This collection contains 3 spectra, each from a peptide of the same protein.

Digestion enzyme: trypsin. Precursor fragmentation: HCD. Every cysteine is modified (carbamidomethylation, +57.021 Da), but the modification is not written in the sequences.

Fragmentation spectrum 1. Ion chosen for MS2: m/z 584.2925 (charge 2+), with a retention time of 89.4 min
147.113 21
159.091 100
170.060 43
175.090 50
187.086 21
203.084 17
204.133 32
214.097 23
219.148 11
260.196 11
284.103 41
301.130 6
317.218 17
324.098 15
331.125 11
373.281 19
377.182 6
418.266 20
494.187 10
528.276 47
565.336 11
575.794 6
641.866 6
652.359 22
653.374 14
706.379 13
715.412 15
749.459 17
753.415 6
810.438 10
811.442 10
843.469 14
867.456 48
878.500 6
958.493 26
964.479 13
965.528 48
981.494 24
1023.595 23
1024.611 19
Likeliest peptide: WNGGTSFTLGK
Confidence in the match: very high
Fragment ions: y1 = 147.11, immonium W = 159.09, y2 = 204.13, b2-NH3 = 284.10, b2 = 301.13, y3 = 317.22, y4 = 418.27, y5 = 565.34, y6 = 652.36, y7 = 753.42, y8 = 810.44, y8 M+1 = 811.44, y9 = 867.46, y10-NH3 = 964.48, y10 = 981.49
Probable second peptide in the scan: AMSENYVLLK, charge 2, m/z 584.31; its peaks: b2 = 203.08, y2 = 260.20, y3 = 373.28, y6 = 749.46, y7 = 878.50, y8 = 965.53

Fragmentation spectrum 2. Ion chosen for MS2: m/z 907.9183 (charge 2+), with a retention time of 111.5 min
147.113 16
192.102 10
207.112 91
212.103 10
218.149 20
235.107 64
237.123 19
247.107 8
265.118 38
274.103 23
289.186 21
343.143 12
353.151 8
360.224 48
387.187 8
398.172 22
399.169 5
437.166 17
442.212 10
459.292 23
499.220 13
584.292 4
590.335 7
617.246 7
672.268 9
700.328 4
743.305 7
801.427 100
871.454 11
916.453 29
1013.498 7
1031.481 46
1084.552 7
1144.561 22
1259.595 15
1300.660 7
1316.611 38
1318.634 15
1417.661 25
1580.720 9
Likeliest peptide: SFYTGDLDDPNMVAAAK
Confidence in the match: very high
Fragment ions: y1 = 147.11, a2 = 207.11, PN internal = 212.10, y2 = 218.15, b2 = 235.11, YT-CO internal = 237.12, YT-H2O internal = 247.11, YT internal = 265.12, TGD internal = 274.10, y3 = 289.19, PNM internal = 343.14, y4 = 360.22, TGDL internal = 387.19, b3 = 398.17, YTGD internal = 437.17, PNMV internal = 442.21, y5 = 459.29, b4 = 499.22, y6 = 590.34, y14-H2O^2 = 700.33, y8 = 801.43, y9 = 916.45, y10 = 1031.48, y11 = 1144.56, y12 = 1259.60, y13 = 1316.61, y14 = 1417.66, y15 = 1580.72

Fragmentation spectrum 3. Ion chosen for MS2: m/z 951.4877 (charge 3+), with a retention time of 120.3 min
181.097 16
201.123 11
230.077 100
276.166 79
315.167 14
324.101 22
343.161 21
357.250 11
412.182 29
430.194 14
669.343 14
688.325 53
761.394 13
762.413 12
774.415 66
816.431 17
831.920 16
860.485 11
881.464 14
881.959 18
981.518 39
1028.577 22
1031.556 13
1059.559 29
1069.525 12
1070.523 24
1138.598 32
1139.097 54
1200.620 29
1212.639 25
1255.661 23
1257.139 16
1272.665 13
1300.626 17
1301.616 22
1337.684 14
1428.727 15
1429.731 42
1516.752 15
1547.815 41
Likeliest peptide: DNISFGTGVTVVDPLHGDIVKPAEDTR
Confidence in the match: very high
Fragment ions: IS internal = 201.12, b2 = 230.08, y2 = 276.17, a3 = 315.17, b3 = 343.16, b4-H2O = 412.18, b4 = 430.19, y12^2 = 669.34, y6 = 688.33, y14^2 = 774.42, y7 = 816.43, y15^2 = 831.92, y16^2 = 881.46, y16^2 M+1 = 881.96, y18^2 = 981.52, y9 = 1028.58, y20^2 = 1059.56, y22^2 = 1138.60, y22^2 M+1 = 1139.10, y11 = 1200.62, y24^2 = 1255.66, y12 = 1337.68, y14 = 1547.82

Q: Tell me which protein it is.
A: Uncharacterized protein (Bd3000, Q6MIZ4, Bdellovibrio bacteriovorus).

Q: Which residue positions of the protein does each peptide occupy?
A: DNISFGTGVTVVDPLHGDIVKPAEDTR (122-148), WNGGTSFTLGK (217-227), SFYTGDLDDPNMVAAAK (228-244).

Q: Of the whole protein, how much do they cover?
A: Sequence coverage: 55/337 residues, 16%.